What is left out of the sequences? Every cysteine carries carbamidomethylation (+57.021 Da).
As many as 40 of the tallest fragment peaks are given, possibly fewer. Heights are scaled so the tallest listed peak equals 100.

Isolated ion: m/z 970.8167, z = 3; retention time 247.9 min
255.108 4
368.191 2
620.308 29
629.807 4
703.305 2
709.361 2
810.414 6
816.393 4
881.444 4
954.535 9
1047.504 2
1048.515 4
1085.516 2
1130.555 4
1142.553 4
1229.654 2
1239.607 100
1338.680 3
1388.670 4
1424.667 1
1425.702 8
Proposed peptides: {"NASLGEMISNLAGAGVSVPGGFATTAQAYR": "90%"}
Formula: C125H200N36O42S
Calculated mass: 2909.4342 Da
Share of listed intensity explained: 86%
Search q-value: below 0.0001
Protein's organism: Pseudomonas putida
Order not fixed by the main ion series: N1-M7, S9-L11, A12-V16, G20-F22, T25-R30
Assigned peaks: y12 (1239.61), y12 2+ (620.31), y14 (1425.70), y7 (810.41), y8 (881.44), b8 (816.39), y11 (1142.55), b3-H2O (255.11), b11 (1130.56), y13 (1338.68), b4-H2O (368.19), b7 (703.31), y6 (709.36)

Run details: The sample comes from Pseudomonas putida KT2440. Sample details: strain: PaW85 (KT2440 isogenic); material: whole cells; genotype: rluA deletion; medium: M9 glucose + casamino acids; time: mid-log phase. The protease used was trypsin. The experiment used LTQ Orbitrap XL as its mass spectrometer.